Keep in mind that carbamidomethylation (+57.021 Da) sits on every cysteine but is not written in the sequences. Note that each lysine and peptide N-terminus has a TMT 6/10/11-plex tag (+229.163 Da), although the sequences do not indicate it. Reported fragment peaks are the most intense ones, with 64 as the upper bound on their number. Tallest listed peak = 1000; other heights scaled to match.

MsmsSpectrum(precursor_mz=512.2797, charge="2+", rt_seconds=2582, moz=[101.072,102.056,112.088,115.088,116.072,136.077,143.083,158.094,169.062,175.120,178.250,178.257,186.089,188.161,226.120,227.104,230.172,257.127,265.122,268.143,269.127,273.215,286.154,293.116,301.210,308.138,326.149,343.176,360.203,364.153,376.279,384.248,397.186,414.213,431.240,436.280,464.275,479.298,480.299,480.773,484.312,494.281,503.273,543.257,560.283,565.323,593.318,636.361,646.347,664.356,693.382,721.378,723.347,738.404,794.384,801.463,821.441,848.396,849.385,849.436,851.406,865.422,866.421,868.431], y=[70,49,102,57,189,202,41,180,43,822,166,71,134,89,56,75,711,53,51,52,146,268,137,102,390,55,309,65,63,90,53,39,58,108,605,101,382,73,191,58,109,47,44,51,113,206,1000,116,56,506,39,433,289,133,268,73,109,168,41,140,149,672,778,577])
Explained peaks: 175.120 [y1 +R], 360.203 [y3 +GQ], 431.240 [y4 +A], 560.283 [y5 +E], 723.347 [y6 +Y], 301.210 [b1 +A], 464.275 [b2 +Y], 593.318 [b3 +E], 664.356 [b4 +A], 721.378 [b5 +G], 849.436 [b6 +Q], 158.094 [y1-NH3], 286.154 [y2-NH3], 343.176 [y3-NH3], 414.213 [y4-NH3], 543.257 [y5-NH3], 646.347 [b4-H2O], 273.215 [a1], 436.280 [a2], 565.323 [a3], 636.361 [a4], 693.382 [a5], 821.441 [a6], 503.273 [prec-H2O++], 186.089 [int GQ], 257.127 [int AGQ], 265.122 [int YE-CO], 293.116 [int YE], 364.153 [int YEA], 101.072 [immonium Q], 102.056 [immonium E], 112.088 [immonium R-NH3], 136.077 [immonium Y], 230.172 [cleaved tag]
Top hit: AYEAGQR
Assignment confidence: 0.99
Elemental formula: C41[13C]4H71N12[15N]O14
Calculated monoisotopic mass: 1022.5348 Da
Precursor error: +9.8 ppm
Taxon: Desulfitobacterium hafniense
Order not shown by the fragments: none

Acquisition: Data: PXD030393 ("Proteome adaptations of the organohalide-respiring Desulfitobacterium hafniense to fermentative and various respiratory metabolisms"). Sampled organism(s): Desulfitobacterium hafniense DCB-2. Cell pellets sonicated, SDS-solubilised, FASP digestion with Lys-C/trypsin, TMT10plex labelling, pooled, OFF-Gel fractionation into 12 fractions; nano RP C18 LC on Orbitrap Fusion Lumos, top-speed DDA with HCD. Conditions of this sample: strain: DCB-2; material: cells; extract: OFF-Gel peptide fraction; fraction: 06. Cleavage enzyme: trypsin. Acquisition details: instrument Orbitrap Fusion Lumos, fragmentation HCD.